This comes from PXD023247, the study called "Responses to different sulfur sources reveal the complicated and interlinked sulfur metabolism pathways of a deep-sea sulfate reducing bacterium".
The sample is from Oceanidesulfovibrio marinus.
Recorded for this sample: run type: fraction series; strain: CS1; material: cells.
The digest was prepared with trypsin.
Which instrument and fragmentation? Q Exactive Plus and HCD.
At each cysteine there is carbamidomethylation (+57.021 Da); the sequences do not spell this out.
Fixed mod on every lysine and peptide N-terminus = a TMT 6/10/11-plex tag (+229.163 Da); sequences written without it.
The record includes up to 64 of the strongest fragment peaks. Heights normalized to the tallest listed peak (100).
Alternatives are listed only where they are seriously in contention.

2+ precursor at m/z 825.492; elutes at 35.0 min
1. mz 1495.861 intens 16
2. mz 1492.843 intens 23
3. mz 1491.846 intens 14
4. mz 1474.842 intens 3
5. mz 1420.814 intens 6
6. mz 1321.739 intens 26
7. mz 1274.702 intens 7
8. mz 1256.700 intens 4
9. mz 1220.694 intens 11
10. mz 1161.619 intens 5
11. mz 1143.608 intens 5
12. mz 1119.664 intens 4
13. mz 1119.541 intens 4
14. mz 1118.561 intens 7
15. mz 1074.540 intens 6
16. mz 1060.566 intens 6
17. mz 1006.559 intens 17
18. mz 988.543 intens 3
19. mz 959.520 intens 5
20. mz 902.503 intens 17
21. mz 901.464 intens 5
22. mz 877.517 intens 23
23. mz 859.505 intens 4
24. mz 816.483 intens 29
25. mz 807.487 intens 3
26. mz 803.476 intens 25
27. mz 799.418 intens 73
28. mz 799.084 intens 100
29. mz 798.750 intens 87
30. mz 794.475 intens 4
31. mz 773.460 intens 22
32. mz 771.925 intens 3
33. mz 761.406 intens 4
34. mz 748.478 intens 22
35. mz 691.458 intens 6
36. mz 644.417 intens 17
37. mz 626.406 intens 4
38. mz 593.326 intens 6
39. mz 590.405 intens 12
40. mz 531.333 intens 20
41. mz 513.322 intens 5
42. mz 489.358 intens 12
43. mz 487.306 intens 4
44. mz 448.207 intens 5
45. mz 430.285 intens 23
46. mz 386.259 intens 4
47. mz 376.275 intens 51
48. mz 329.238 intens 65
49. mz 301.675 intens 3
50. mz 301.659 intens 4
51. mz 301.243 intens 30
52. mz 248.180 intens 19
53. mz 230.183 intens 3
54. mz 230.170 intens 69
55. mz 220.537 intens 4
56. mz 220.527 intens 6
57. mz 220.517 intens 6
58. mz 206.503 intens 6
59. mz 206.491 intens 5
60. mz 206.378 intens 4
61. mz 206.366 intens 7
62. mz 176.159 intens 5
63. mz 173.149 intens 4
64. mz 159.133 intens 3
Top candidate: VTTLEEGTTLK
Conf.: 99%
Lower-ranked matches: -
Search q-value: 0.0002 | Protein match: Chloride channel protein (DQK91_03190, A0A6P1ZMN5) | Position in protein: 480-490 | Taxon: Oceanidesulfovibrio marinus | Neutral mass: 1648.969 Da
Assignments: 230.170 tag ion | 329.238 b(1) | 376.275 y(1) | 301.243 a(1) | 816.483 precursor-18(2+) | 1321.739 y(10) | 430.285 b(2) | 877.517 y(6) | 773.460 b(5) | 748.478 y(5) | 531.333 b(3) | 902.503 b(6) | 644.417 b(4) | 1006.559 y(7) | 590.405 y(3) | 489.358 y(2) | 1220.694 y(9) | 1274.702 b(10) | 1060.566 b(8) | 691.458 y(4) | 1161.619 b(9) | 513.322 b(3)-18 | 959.520 b(7) | 1143.608 b(9)-18 | 1256.700 b(10)-18 | 859.505 y(6)-18 | 626.406 b(4)-18 | 988.543 y(7)-18